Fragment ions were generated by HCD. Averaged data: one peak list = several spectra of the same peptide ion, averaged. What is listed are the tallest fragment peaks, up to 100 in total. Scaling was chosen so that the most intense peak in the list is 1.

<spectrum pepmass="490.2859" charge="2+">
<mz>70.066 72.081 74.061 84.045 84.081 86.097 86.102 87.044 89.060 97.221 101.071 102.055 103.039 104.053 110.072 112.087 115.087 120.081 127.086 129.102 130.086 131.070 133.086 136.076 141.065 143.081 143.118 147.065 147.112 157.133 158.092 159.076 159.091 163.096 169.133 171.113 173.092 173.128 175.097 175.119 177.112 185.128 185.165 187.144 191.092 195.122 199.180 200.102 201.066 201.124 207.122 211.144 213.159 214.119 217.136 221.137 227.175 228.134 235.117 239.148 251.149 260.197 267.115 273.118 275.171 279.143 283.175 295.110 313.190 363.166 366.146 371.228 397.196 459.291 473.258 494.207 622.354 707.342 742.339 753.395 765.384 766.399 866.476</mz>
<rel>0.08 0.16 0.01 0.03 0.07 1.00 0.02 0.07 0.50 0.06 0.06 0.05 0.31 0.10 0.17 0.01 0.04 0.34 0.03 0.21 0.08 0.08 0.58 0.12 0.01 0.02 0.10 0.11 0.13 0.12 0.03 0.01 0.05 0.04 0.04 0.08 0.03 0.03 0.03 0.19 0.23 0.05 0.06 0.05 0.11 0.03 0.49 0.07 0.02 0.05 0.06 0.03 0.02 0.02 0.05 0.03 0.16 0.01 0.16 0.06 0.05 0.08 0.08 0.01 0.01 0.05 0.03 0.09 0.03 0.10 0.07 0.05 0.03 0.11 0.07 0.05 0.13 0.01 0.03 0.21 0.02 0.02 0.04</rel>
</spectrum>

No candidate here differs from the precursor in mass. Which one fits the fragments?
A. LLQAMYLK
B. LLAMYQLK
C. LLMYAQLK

C

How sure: 0.99
Peak assignments:
* 147.112 = y1
* 260.197 = y2
* 459.291 = y4
* 622.354 = y5
* 753.395 = y6
* 866.476 = y7
* 227.175 = b2
* 129.102 = y1-H2O
* 130.086 = y1-NH3
* 371.228 = y3-NH3
* 199.180 = a2
* 313.190 = int AQL
* 363.166 = int YAQ
* 366.146 = int MYA
* 494.207 = int MYAQ
* 84.045 = Q-NH3 immonium
* 84.081 = K-NH3 immonium
* 86.097 = L/I immonium
* 101.071 = Q immonium
* 104.053 = M immonium
* 136.076 = Y immonium